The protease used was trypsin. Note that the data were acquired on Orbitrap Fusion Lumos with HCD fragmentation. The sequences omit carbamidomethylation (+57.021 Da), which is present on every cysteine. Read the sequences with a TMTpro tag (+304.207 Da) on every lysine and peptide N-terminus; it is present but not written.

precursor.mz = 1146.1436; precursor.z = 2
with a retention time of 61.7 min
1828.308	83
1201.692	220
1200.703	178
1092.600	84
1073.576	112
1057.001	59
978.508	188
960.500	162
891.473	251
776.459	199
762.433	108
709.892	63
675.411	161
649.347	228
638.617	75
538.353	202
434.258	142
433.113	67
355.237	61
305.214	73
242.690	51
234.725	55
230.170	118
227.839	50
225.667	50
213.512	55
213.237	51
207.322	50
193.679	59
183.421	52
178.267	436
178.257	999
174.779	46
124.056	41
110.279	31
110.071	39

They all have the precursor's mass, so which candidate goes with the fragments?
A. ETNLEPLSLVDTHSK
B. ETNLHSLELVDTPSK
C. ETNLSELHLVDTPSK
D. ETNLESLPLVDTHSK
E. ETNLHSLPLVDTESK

D, sequence ETNLESLPLVDTHSK. Matched b and y fragment ions: 7 for A, 4 for B, 6 for C, 9 for D and 4 for E.

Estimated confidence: very strong
Annotation:
b5	891.473
b3	649.347
y2	538.353
y4	776.459
b6	978.508
y8	1200.703
b6-18	960.500
y3	675.411
b1	434.258
b7-18	1073.576
b4	762.433
whole tag	305.214
Imm-H	110.071